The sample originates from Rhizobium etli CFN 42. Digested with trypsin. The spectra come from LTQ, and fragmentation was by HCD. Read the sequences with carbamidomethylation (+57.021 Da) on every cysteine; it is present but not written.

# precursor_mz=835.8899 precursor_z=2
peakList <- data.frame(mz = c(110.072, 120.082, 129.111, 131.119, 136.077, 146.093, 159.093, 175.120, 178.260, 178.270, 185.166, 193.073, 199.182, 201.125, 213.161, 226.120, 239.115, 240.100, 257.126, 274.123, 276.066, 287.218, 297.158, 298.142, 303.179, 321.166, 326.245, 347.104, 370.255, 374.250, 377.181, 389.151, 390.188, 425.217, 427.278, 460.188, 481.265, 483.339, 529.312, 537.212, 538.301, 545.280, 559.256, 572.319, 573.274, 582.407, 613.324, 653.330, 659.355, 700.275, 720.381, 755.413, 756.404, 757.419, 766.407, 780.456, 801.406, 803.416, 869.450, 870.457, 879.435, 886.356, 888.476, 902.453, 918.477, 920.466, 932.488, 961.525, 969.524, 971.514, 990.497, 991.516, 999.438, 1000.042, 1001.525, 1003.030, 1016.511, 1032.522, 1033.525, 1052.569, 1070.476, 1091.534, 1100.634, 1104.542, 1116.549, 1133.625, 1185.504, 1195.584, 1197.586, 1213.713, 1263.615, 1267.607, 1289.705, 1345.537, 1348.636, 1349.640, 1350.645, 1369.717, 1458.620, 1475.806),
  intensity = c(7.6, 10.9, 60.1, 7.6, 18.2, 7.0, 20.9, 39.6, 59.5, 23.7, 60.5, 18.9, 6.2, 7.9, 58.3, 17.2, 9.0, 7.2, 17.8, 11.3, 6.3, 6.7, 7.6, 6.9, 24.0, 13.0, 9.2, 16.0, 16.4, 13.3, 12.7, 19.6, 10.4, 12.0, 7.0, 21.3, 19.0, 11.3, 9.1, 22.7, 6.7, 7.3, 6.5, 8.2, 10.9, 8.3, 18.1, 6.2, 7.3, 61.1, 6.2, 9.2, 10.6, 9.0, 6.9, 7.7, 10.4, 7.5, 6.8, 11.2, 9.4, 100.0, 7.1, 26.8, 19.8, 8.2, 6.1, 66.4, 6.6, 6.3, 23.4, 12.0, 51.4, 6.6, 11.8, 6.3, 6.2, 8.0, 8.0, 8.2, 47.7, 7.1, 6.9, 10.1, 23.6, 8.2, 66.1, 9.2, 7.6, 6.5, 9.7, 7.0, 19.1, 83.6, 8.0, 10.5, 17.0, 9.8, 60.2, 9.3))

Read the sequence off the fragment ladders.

Precursor neutral mass is 1669.765 Da (m/z 835.8899, charge state 2+).

y-ion ladder, read starting at the C-terminus, from H2O plus a proton (19.018):
y1 175.120: +156.102 = R
y3 377.181: +202.061 = possibly A + M, or D + S
y4 537.212: +160.031 = C(+57.02)
y5 700.275: +163.063 = Y
y6 886.356: +186.081 = W
y7 999.438: +113.082 = L/I
y8 1070.476: +71.038 = A
y9 1185.504: +115.028 = D
y10 1345.537: +160.033 = C(+57.02)
y11 1458.620: +113.083 = L/I
From the last y ion to the intact peptide (MH+): 212.15 = possibly L/I + V

b fragments, read from the N-terminus, starting with one proton (1.007):
b2 213.161: +212.154 = possibly L/I + V
b3 326.245: +113.084 = L/I
b? 971.514: +645.269 = a gap, not read here

Reading, N- to C-terminus: <212.154>LCDALWYC<202.061>R (unresolved stretches are given as masses). Read L as L or I.

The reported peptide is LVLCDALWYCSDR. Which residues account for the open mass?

212.154 = LV (calculated 212.152)
202.061 = SD (calculated 202.059)
Peptide mass: 1669.759 Da (calculated).

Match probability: 99%
Peaks accounted for: Y immonium at 136.077 | W immonium at 159.093 | y1+ at 175.120 | a2+ at 185.166 | b2+ at 213.161 | LC internal at 274.123 | CD internal at 276.066 | b3+ at 326.245 | CDA internal at 347.104 | y3+ at 377.181 | LCD internal at 389.151 | LCDA internal at 460.188 | y4+ at 537.212 | y5+ at 700.275 | y6+ at 886.356 | b8+ at 971.514 | y7+ at 999.438 | y8+ at 1070.476 | y9+ at 1185.504 | y10+ at 1345.537 | y11+ at 1458.620